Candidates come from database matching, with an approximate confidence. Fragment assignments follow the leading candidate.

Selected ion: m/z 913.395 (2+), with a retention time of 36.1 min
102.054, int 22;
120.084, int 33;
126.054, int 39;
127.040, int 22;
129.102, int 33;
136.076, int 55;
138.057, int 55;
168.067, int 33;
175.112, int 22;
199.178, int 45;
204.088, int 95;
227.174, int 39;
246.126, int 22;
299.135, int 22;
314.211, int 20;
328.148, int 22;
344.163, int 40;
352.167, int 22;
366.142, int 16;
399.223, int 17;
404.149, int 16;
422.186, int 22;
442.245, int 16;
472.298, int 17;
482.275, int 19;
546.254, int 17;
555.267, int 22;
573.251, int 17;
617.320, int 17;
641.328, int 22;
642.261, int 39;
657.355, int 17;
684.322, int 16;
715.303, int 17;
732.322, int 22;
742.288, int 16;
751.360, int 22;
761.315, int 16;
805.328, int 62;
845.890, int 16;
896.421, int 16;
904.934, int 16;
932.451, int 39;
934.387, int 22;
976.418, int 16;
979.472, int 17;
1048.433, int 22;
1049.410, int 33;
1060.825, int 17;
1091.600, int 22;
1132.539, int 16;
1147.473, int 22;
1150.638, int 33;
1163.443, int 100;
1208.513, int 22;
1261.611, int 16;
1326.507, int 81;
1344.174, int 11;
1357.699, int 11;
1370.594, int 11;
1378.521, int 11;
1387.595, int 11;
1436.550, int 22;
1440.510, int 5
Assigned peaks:
- y3, 422.19
- y5, 642.26
- y6, 805.33
- y7, 934.39
- y8, 1048.43
- y9, 1163.44
- y10, 1326.51
- b2, 227.17
- b3, 314.21
- b4-H2O, 482.28
- b11-NH3, 1387.60
- a2, 199.18
- E immonium, 102.05
- Y immonium, 136.08
Best candidate: LISWYDNEYGYSC(+57.02)R, 99%
Modifications: carbamidomethylation on C13
Chemical formula: C82H112N20O26S
Theoretical neutral mass: 1824.7777 Da
Explained intensity: 33%
Backbone bonds with an ion: 9 of 13
From protein: Glyceraldehyde-3-phosphate dehydrogenase (A0A1Z5L6N5)
Position in protein: 308-321
Observed mass: 1824.775 Da
Stretches of unproven order: G10-Y11, S12-R14

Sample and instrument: Taxon: Ornithodoros moubata. Saliva pooled per sample, in-solution trypsin digestion after DTT reduction and iodoacetamide alkylation; nanoLC C18 gradient 7-40% ACN over 45 min; TripleTOF 6600+ in DDA positive mode. Sample details: material: saliva; time: adult. The proteins were cleaved with trypsin. Note that the instrument was TripleTOF 6600.